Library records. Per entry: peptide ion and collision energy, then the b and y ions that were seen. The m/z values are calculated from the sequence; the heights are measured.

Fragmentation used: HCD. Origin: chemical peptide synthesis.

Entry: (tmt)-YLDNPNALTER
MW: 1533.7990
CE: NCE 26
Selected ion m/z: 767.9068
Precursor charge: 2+
m/z,Height,Ion
1360.695,140,b10
1231.652,30,b9
1142.580,220,y10
1130.604,120,b8
1029.496,160,y9
1017.520,120,b7
946.483,60,b6
914.469,999,y8
800.426,200,y7
735.387,579,b4
621.345,949,b3
589.330,30,y5
518.293,20,y4
506.318,130,b2
405.209,20,y3
393.234,220,b1
304.162,20,y2
175.119,240,y1

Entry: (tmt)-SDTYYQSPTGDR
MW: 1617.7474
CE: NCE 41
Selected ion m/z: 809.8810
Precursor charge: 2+
m/z,Height,Ion
1302.560,60,y11
1187.533,300,y10
1086.485,100,y9
1074.494,80,b7
987.462,230,b6
923.422,150,y8
859.404,370,b5
760.358,80,y7
696.340,729,b4
632.300,170,y6
545.268,270,y5
533.277,490,b3
448.215,40,y4
432.229,789,b2
347.167,90,y3
317.202,170,b1
290.146,40,y2
175.119,999,y1

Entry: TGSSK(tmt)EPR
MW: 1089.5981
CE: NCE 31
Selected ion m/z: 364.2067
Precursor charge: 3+
m/z,Height,Ion
690.398,80,b5
495.283,999,y7^2+
466.772,579,y6^2+
423.256,230,y5^2+
401.214,50,y3
379.740,80,y4^2+
272.172,989,y2
246.108,10,b3
175.119,220,y1
159.076,250,b2

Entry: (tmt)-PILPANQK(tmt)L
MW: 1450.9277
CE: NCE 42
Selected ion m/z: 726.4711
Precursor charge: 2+
m/z,Height,Ion
1125.719,20,y8
1012.635,100,y7
963.582,20,b7
899.551,500,y6
835.524,30,b6
802.498,50,y5
731.461,110,y4
721.481,40,b5
660.924,20,b8^2+
650.444,20,b4
617.418,90,y3
553.391,539,b3
489.360,180,y2
440.307,999,b2
327.223,80,b1

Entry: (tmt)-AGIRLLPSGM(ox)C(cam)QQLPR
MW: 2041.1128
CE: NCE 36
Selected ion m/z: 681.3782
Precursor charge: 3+
m/z,Height,Ion
1189.545,222,y10
829.439,222,b13^2+
801.404,222,y6
765.410,111,b12^2+
641.373,222,y5
621.366,999,b10^2+
547.848,222,b9^2+
471.313,222,b3
427.295,333,b6^2+
370.753,111,b5^2+
314.211,444,b4^2+
272.172,333,y2
175.119,333,y1